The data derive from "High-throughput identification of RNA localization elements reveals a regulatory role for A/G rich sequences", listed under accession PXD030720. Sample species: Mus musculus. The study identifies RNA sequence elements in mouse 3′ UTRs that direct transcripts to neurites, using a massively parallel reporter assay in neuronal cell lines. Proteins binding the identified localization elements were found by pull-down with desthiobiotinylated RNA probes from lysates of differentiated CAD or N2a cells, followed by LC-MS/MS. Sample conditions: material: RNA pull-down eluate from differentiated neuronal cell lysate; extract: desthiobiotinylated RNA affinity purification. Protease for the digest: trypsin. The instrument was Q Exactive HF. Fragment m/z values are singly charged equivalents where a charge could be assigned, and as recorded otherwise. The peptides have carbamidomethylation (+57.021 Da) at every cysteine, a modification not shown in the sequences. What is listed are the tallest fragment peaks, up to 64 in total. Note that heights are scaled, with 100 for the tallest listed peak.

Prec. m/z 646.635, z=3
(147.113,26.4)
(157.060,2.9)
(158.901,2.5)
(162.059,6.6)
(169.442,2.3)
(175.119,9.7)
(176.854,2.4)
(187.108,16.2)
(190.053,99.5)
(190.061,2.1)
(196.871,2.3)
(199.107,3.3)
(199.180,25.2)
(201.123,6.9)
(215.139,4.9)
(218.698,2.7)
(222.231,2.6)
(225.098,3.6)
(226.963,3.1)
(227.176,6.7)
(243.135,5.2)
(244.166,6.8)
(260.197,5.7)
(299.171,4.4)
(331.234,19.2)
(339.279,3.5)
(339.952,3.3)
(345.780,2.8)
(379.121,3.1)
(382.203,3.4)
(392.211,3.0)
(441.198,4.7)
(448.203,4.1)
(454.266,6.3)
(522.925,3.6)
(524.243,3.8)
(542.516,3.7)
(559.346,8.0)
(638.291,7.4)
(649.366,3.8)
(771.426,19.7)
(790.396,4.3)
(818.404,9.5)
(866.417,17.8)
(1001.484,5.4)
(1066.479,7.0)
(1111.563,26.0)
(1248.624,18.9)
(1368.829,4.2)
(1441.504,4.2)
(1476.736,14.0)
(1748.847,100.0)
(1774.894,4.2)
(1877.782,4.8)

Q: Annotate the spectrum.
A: y(1) 147.113, y(2) 260.197, y(3) 331.234, y(5) 559.346, y(7) 771.426, y(10) 1111.563, y(11) 1248.624, y(13) 1476.736, y(16) 1748.847, b(1) 190.053, y(16)-NH3++ 866.417, a(1) 162.059, internal TL 215.139, internal PDLD 441.198

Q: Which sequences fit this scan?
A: (+42.01)-M(+15.99)NGTLDHPDQPDLDAIK
Match probability: 0.99
Other candidates: none found

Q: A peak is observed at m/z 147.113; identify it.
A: You are looking at y(1) at m/z 147.113, which corresponds to the last residue (K), charge 1+.

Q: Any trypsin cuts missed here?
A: No.

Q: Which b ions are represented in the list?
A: b1.

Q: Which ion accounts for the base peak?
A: The identity of the m/z 1748.847 peak is y(16): the last 16 residues (NGTLDHPDQPDLDAIK), charge 1+.